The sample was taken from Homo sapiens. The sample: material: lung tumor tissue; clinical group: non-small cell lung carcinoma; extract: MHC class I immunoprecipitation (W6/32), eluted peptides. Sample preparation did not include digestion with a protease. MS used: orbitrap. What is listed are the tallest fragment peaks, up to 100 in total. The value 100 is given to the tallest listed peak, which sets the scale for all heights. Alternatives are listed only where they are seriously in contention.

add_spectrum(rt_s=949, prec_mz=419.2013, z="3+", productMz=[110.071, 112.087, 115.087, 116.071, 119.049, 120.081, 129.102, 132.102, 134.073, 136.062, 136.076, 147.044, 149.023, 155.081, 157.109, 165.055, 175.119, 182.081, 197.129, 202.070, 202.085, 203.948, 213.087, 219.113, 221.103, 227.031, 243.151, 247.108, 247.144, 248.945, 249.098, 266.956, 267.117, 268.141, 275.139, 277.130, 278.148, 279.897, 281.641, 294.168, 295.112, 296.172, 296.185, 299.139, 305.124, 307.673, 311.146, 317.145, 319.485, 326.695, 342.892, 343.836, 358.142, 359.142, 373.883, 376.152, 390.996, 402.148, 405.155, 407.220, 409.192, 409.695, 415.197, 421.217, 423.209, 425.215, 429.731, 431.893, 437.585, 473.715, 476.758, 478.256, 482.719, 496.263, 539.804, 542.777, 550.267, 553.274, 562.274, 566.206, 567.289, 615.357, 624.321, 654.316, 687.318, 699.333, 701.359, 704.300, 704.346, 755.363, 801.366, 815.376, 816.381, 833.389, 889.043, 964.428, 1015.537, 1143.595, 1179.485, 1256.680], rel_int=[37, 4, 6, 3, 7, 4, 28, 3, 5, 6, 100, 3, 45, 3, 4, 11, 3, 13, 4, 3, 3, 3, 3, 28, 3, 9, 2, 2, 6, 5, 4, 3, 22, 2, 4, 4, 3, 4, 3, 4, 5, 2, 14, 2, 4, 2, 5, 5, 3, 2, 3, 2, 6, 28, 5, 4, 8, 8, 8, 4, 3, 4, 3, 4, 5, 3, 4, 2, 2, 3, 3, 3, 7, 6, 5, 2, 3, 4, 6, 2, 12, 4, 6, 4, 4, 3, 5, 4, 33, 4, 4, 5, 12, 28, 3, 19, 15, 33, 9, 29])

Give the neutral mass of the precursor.
Evaluating 3 × (m/z − 1.00728) gives 1254.582 Da.

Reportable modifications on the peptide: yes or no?
No reportable modification.

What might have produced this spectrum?
KYMEHRQTY [0.99]

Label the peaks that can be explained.
182.081 -> y1+ +Y, 567.289 -> y4+ +RQT, 704.346 -> y5+ +H, 833.389 -> y6+ +E, 964.428 -> y7+ +M, 482.719 -> y7++, 423.209 -> b3+ +KYM, 550.267 -> y4-NH3+, 687.318 -> y5-NH3+, 815.376 -> y6-H2O+, 473.715 -> y7-H2O++, 275.139 -> b2-NH3+, 110.071 -> imm H, 112.087 -> imm R-NH3, 136.076 -> imm Y

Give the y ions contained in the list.
y1, y4, y5, y6 and y7.